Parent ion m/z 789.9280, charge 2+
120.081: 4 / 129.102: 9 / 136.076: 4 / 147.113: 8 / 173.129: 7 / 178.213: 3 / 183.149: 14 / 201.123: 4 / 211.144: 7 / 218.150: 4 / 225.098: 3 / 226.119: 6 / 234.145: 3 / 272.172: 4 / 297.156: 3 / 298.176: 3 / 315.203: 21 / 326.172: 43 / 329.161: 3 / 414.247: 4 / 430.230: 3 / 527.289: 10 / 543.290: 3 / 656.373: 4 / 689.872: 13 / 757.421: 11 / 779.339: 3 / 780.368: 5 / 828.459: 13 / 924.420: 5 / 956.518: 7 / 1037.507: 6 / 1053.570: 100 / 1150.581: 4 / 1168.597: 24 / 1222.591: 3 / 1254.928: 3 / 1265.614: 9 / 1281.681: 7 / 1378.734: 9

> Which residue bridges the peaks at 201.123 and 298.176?
The spacing of 97.053 matches proline (P), whose residue mass is 97.053.

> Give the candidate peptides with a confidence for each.
SLPLN[Deamidated]PQATIEAAPR
Estimated probability: 0.99

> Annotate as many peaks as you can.
272.172 y2, 414.247 y4, 543.290 y5, 656.373 y6, 757.421 y7, 828.459 y8, 956.518 y9, 1053.570 y10, 527.289 y10^2, 1168.597 y11, 1281.681 y12, 1378.734 y13, 689.872 y13^2, 201.123 b2, 298.176 b3, 1150.581 y11-H2O, 173.129 a2, 183.149 int(LP-CO), 211.144 int(LP), 226.119 int(PQ), 297.156 int(PQA), 326.172 int(PLN[Deamidated])

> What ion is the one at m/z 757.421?
m/z 757.421 is labelled y7, which refers to the last 7 residues (TIEAAPR), charge 1+.